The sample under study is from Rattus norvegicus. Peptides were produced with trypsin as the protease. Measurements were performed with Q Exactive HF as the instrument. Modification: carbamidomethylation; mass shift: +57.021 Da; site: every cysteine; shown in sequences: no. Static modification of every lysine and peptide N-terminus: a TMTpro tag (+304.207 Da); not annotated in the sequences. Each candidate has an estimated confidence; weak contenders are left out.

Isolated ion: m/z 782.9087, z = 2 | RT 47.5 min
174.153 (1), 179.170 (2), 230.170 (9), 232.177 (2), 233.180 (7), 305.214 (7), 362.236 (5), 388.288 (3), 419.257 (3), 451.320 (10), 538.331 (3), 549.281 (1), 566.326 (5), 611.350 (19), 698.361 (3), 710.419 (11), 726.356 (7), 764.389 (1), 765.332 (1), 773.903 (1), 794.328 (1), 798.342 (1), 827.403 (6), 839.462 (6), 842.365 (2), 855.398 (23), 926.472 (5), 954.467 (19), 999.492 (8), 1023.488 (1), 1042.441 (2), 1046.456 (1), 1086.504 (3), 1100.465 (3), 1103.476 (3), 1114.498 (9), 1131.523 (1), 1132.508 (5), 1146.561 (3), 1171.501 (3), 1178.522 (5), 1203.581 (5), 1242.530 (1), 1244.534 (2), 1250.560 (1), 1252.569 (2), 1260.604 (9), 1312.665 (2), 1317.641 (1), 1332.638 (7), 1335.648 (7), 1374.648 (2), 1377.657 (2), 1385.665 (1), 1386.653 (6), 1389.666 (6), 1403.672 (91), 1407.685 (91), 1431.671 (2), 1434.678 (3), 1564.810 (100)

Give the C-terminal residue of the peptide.
K, that is, lysine.

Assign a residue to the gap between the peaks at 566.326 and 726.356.
Gap: 160.030 | Match: cysteine (C) with carbamidomethylation | Residue mass: 160.031

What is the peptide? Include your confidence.
GGFCEVCK
Match confidence: 0.99

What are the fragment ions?
451.320 = y1; 611.350 = y2; 710.419 = y3; 839.462 = y4; 999.492 = y5; 1146.561 = y6; 1203.581 = y7; 362.236 = b1; 419.257 = b2; 566.326 = b3; 726.356 = b4; 855.398 = b5; 954.467 = b6; 1114.498 = b7; 538.331 = a3; 698.361 = a4; 827.403 = a5; 926.472 = a6; 1086.504 = a7; 773.903 = parent-H2O 2+; 1564.810 = parent; 305.214 = tag ion

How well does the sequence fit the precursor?
Since the calculated m/z is 782.9090, the error works out to -0.4 ppm.

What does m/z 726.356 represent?
The identity of the m/z 726.356 peak is b4: the first 4 residues (GGFC), charge 1+.

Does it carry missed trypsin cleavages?
No, none.